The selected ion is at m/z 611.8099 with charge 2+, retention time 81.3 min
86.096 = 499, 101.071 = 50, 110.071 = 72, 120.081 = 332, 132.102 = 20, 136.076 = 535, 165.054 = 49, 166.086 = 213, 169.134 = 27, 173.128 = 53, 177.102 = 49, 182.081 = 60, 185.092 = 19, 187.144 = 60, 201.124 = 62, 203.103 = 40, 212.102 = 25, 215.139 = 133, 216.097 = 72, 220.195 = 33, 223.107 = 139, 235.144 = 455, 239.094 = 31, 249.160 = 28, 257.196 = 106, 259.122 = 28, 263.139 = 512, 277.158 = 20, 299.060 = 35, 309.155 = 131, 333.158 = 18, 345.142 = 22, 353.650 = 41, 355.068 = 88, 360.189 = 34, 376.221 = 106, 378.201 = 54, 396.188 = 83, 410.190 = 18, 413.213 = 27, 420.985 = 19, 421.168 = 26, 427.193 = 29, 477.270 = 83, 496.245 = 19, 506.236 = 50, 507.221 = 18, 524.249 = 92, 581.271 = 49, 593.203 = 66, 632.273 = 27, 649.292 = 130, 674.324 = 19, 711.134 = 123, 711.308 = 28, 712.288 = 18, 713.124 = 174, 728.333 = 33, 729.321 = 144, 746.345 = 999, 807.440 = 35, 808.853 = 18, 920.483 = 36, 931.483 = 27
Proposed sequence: VYLTPPNSQGF [near certain, 99%]
Modified residues: none | Formula: C57H83N13O17 | Calculated monoisotopic mass: 1221.6030 Da | Share of listed intensity explained: 76% | Organism: Homo sapiens | Neutral mass: 1221.605 Da
Annotation:
- y1, 166.086
- y2, 223.107
- y6, 649.292
- y7, 746.345
- b2, 263.139
- b3, 376.221
- b4, 477.270
- y3-H2O, 333.158
- y4-NH3, 421.168
- y7-H2O, 728.333
- y7-NH3, 729.321
- a2, 235.144
- internal-LT-CO, 187.144
- internal-PN, 212.102
- internal-LT, 215.139
- internal-SQ, 216.097
- internal-PPN, 309.155
- internal-YLT-H2O, 360.189
- internal-YLT, 378.201
- internal-PPNS, 396.188
- internal-PNSQ, 427.193
- internal-PPNSQ, 524.249
- internal-PPNSQG, 581.271
- immonium L/I, 86.096
- immonium Q, 101.071
- immonium F, 120.081
- immonium Y, 136.076

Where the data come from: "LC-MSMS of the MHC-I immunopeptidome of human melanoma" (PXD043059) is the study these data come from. Organism: Homo sapiens. Sample details: extract: MHC class I immunoprecipitated peptides. The analysis was done without digesting the sample with a protease. Data were collected on orbitrap.